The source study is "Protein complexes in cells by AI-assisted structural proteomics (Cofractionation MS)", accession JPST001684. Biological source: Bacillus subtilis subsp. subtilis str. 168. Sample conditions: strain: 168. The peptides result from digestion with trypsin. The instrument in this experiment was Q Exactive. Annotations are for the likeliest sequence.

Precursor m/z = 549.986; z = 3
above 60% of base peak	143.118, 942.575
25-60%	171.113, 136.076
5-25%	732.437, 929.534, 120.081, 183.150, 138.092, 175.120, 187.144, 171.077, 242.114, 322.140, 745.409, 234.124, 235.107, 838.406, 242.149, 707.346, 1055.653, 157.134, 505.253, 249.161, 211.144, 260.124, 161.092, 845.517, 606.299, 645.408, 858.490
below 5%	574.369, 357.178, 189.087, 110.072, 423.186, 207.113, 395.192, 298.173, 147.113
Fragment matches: 175.120 is y_1; 574.369 is y_5; 645.408 is y_6; 732.437 is y_7; 845.517 is y_8; 942.575 is y_9; 1055.653 is y_10; 171.113 is b_2; 143.118 is a_2; 161.092 is internal TS-CO; 171.077 is internal TS-H2O; 183.150 is internal LP-CO; 189.087 is internal TS; 207.113 is internal AY-CO; 211.144 is internal LP; 235.107 is internal AY; 242.114 is internal TSA-H2O; 260.124 is internal TSA; 322.140 is internal SAY; 423.186 is internal TSAY; 136.076 is imm Y
Top hit: GITSAYLPLSATAVKR
Posterior probability: 99%
Modified residues: none | Chemical formula: C74H126N20O22 | Bonds covered: 8 of 15 | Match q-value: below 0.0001 | Protein match: Uncharacterized aminotransferase YhxA (yhxA, P33189) | Position in protein: 284-299 | Protein's organism: Bacillus subtilis